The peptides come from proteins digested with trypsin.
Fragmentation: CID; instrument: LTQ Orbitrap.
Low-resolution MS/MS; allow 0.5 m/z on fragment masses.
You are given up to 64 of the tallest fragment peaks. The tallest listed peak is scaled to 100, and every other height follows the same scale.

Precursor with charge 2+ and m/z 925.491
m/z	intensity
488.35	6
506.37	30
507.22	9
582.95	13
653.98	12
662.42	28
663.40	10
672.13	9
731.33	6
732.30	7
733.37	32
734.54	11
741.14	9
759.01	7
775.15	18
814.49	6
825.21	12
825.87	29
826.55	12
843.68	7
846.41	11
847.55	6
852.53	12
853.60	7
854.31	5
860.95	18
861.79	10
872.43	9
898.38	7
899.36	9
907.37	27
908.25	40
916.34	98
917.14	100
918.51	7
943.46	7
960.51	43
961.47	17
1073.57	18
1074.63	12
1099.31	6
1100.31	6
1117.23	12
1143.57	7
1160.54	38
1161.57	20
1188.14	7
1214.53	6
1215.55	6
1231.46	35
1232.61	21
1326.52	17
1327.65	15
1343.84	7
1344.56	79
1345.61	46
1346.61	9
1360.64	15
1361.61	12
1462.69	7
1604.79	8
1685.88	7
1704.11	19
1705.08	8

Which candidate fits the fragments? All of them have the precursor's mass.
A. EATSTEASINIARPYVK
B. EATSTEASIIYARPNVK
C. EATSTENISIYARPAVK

Chosen: A (EATSTEASINIARPYVK).

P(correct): 99%
Identified fragments: {"488.35": "y4-H2O", "506.37": "y4", "507.22": "y4+i", "662.42": "y5", "663.40": "y5+i", "672.13": "b7-H2O", "731.33": "y13²⁺", "733.37": "y6", "734.54": "y6+i", "775.15": "y14²⁺", "825.87": "y15²⁺", "846.41": "y7", "847.55": "y7+i", "860.95": "y16²⁺", "872.43": "b9-H2O", "916.34": "prec-H2O²⁺", "943.46": "y8-NH3", "960.51": "y8", "961.47": "y8+i", "1073.57": "y9", "1074.63": "y9+i", "1099.31": "b11-H2O", "1117.23": "b11", "1143.57": "y10-NH3", "1160.54": "y10", "1161.57": "y10+i", "1214.53": "y11-NH3", "1215.55": "y11-NH3+i", "1231.46": "y11", "1232.61": "y11+i", "1326.52": "b13-H2O", "1343.84": "y12-NH3", "1344.56": "b13", "1345.61": "b13+i", "1360.64": "y12", "1361.61": "y12+i", "1604.79": "b15", "1685.88": "b16-H2O"}